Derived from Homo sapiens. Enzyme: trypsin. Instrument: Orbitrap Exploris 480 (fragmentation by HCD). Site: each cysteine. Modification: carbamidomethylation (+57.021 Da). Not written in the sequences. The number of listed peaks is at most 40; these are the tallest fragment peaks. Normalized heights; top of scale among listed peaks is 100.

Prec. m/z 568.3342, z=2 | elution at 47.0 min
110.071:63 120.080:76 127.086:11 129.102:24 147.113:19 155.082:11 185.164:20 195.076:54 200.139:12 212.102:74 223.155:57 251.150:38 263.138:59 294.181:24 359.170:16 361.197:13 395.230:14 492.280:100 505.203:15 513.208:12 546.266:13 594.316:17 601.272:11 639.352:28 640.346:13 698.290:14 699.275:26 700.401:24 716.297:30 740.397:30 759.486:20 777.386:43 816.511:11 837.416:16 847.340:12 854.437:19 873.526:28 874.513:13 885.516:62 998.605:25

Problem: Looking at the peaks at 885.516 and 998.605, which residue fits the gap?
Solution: That is a gap of 113.089, so it matches leucine or isoleucine (L/I) (residue mass 113.084).

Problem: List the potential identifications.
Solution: HIGKPLLGGPF, probability 0.99

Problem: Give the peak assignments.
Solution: 263.138 y2+; 700.401 y7+; 885.516 y9+; 998.605 y10+; 251.150 b2+; 759.486 b7+; 816.511 b8+; 873.526 b9+; 359.170 y4-H2O+; 223.155 a2+; 212.102 int(GGP); 110.071 imm. H; 120.080 imm. F

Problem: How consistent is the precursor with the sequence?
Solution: The calculated m/z is 568.3348, so the error is -1.0 ppm.

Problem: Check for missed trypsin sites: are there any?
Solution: Missed cleavages: none.

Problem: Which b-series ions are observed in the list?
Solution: b2, b7, b8 and b9.

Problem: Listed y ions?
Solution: y2, y7, y9 and y10.